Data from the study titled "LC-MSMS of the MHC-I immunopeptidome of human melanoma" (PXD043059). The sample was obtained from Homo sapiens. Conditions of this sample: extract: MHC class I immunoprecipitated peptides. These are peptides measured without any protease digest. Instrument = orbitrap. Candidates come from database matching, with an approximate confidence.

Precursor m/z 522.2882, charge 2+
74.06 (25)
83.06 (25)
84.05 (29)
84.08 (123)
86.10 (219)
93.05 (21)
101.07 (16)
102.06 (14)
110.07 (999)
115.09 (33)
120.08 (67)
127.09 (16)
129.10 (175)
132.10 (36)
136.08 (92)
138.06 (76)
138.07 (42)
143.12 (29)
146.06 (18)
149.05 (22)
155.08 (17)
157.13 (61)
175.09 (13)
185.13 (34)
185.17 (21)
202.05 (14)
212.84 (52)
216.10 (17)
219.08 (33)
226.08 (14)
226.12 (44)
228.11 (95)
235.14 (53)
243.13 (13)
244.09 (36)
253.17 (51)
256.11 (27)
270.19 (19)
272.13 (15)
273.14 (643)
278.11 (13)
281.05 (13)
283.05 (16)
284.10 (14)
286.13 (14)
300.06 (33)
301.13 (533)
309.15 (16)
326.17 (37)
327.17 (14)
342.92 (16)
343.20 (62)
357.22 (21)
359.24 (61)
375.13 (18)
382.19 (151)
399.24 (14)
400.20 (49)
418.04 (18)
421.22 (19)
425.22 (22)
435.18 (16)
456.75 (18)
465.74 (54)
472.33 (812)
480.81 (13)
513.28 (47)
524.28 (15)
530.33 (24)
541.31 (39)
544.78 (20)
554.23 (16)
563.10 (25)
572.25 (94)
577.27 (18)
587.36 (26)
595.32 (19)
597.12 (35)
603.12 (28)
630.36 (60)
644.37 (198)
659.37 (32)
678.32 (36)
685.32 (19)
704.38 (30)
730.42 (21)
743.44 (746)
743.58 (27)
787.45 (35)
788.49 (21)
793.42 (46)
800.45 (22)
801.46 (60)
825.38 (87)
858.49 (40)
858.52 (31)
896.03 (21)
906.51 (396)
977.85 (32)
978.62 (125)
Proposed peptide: HYVGDLRAI
Match probability: 99%
Modified residues: none
Chemical formula: C47H74N14O13
Monoisotopic mass: 1042.5560 Da
Cleavages seen: 8 of 8
Neutral mass: 1042.562 Da
Residues whose order the peaks leave open: none
Annotation:
86.10 → imm. L/I
110.07 → imm. H
132.10 → y1
136.08 → imm. Y
185.13 → y2-H2O
270.19 → int LR
272.13 → int VGD
273.14 → a2
301.13 → b2
359.24 → y3
382.19 → b3-H2O
400.20 → b3
421.22 → b7^2+
435.18 → int YVGD
472.33 → y4
513.28 → parent-H2O^2+
554.23 → b5-H2O
572.25 → b5
587.36 → y5
644.37 → y6
743.44 → y7
906.51 → y8